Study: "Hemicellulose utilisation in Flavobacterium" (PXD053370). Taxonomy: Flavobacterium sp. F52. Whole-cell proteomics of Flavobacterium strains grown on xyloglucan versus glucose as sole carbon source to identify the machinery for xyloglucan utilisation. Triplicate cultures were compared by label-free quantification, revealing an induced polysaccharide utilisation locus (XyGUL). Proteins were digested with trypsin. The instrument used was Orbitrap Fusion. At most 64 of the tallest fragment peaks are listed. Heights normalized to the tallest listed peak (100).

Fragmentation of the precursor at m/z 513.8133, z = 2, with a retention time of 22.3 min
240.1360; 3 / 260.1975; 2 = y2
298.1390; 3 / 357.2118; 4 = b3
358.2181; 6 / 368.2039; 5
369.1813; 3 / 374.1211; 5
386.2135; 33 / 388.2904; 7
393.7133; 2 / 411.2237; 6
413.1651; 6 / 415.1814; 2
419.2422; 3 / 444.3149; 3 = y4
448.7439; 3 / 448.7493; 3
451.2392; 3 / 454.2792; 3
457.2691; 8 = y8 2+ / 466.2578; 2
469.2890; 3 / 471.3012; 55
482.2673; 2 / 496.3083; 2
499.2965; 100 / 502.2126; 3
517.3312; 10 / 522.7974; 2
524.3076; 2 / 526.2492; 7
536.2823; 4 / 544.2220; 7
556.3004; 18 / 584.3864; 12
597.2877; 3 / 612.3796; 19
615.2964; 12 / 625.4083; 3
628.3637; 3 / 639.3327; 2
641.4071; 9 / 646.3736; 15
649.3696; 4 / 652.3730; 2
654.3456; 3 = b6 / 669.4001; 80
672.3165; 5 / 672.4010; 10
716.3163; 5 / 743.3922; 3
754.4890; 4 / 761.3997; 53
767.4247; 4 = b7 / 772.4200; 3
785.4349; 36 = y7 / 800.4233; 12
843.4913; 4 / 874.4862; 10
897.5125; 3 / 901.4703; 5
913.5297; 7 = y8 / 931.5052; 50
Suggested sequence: IKDPEALLK
How sure: probable, 90%
Formula: C47H83N11O14; Calculated monoisotopic mass: 1025.6121 Da; Explained intensity: 9%; Bond coverage: 6 of 8; Stretches of unproven order: P4-E5, L8-K9